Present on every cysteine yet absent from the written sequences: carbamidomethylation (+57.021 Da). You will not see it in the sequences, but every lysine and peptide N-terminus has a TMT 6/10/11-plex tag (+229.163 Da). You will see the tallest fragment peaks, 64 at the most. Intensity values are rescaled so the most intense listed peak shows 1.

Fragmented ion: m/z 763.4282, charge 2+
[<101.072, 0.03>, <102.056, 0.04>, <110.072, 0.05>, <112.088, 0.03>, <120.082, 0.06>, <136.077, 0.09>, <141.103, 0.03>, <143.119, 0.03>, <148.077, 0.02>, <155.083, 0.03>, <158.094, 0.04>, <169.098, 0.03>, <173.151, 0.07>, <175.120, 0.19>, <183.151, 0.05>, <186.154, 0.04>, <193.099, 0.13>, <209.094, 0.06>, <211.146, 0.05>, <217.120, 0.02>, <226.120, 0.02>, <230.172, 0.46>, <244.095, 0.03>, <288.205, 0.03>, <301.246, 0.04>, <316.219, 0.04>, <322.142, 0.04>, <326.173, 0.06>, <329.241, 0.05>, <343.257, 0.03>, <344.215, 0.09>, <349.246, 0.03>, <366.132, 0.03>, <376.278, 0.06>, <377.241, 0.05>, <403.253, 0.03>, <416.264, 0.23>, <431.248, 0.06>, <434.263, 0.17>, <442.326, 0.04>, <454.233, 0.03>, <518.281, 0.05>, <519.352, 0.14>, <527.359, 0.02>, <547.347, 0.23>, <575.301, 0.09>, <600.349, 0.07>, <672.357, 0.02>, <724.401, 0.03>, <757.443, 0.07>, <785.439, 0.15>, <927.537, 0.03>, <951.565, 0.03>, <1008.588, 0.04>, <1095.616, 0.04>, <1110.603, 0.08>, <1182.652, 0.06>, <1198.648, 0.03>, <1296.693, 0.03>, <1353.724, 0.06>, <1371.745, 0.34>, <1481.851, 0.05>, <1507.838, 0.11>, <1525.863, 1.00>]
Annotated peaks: 175.120 -> y1, 288.205 -> y2, 416.264 -> y3, 951.565 -> y8, 1008.588 -> y9, 1095.616 -> y10, 1182.652 -> y11, 344.215 -> b1, 431.248 -> b2, 518.281 -> b3, 575.301 -> b4, 672.357 -> b5, 785.439 -> b6, 1110.603 -> b9, 158.094 -> y1-NH3, 724.401 -> y6-NH3, 316.219 -> a1, 403.253 -> a2, 757.443 -> a6, 1525.863 -> precursor, 326.173 -> int. PLD, 454.233 -> int. PLDQ, 101.072 -> immonium Q, 112.088 -> immonium R-NH3, 230.172 -> intact tag
Suggested sequence: NSSGPLPLDQLR
Posterior probability: 0.99
Other contenders: none in contention
Chemical formula: C63[13C]4H113N18[15N]O21
Bond coverage: 9 of 11
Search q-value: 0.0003
From protein: C-terminal processing peptidase-3, periplasmic (ctp, Q0KET9)
Peptide ends: one end was not made by the enzyme
Order taken from the database: P7-D9

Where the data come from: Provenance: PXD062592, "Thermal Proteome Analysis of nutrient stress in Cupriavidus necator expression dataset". Species: Cupriavidus necator H16. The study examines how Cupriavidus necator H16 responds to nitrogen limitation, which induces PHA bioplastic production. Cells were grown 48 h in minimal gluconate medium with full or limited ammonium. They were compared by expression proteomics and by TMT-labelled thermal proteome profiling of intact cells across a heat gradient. The sample: strain: H16; material: cells. Peptides were generated by digestion with trypsin. MS instrument: Q Exactive. Processing: isotope clusters collapsed and converted to charge 1; other peaks left as measured.